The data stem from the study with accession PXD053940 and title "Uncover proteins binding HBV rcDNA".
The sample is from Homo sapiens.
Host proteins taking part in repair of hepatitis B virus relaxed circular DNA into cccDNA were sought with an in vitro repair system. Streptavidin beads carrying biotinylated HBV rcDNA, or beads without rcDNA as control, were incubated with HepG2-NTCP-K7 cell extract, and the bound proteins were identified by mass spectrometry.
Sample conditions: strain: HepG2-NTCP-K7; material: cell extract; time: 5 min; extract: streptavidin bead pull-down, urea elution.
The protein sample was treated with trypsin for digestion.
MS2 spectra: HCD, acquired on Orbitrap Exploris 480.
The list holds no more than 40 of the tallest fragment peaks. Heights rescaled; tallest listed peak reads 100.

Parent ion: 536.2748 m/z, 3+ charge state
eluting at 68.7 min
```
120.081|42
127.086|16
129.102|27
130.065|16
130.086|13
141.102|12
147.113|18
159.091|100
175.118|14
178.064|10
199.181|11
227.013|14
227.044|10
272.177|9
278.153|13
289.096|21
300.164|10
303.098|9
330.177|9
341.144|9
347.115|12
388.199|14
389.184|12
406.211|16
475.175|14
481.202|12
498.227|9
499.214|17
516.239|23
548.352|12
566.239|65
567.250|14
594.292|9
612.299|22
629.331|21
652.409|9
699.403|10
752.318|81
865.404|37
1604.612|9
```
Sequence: SAK[Carbamyl]DALLLWC[Carbamidomethyl]QMK 55%; alternatively [Carbamyl]-SAKDALLLWC[Carbamidomethyl]QMK 35%
Neutral mass: 1605.803 Da
What each peak is under the best match: 147.113 -> y1, 278.153 -> y2, 406.211 -> y3, 566.239 -> y4, 752.318 -> y5, 865.404 -> y6, 330.177 -> b3, 516.239 -> b5, 629.331 -> b6, 129.102 -> y1-H2O, 130.086 -> y1-NH3, 388.199 -> y3-H2O, 389.184 -> y3-NH3, 498.227 -> b5-H2O, 499.214 -> b5-NH3, 612.299 -> b6-NH3, 289.096 -> internal C[Carbamidomethyl]Q, 347.115 -> internal WC[Carbamidomethyl], 475.175 -> internal WC[Carbamidomethyl]Q, 159.091 -> immonium W